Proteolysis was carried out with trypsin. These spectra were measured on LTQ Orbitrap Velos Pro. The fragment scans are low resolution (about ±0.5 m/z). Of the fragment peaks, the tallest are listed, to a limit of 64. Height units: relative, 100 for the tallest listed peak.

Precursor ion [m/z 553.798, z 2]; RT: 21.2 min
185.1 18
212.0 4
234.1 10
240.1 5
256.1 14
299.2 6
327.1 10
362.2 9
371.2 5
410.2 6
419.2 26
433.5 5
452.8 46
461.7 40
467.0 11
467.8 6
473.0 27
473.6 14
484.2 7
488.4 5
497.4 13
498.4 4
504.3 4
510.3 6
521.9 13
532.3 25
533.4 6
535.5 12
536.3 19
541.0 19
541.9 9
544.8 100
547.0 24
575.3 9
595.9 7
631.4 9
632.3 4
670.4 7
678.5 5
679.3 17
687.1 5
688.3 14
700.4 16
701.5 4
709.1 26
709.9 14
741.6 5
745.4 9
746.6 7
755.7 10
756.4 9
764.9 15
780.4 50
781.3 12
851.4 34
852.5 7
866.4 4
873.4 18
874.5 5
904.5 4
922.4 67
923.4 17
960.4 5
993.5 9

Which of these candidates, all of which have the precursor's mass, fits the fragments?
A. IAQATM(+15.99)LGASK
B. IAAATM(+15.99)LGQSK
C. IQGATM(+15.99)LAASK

The answer is B, IAAATM(+15.99)LGQSK.

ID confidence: near certain, 99%
Ions assigned: b2 (185.1), y2 (234.1), b3 (256.1), a4 (299.2), b4 (327.1), y3 (362.2), b5-H2O (410.2), y4 (419.2), y9-H2O^2 (452.8), y9^2 (461.7), y10^2 (497.4), y5 (532.3), y5+i (533.4), parent-H2O^2 (544.8), b6 (575.3), b7-H2O (670.4), y6 (679.3), b7 (688.3), b8 (745.4), y7 (780.4), y7+i (781.3), y8 (851.4), y8+i (852.5), b9 (873.4), b9+i (874.5), y9-H2O (904.5), y9 (922.4), y9+i (923.4), b10 (960.4), y10 (993.5)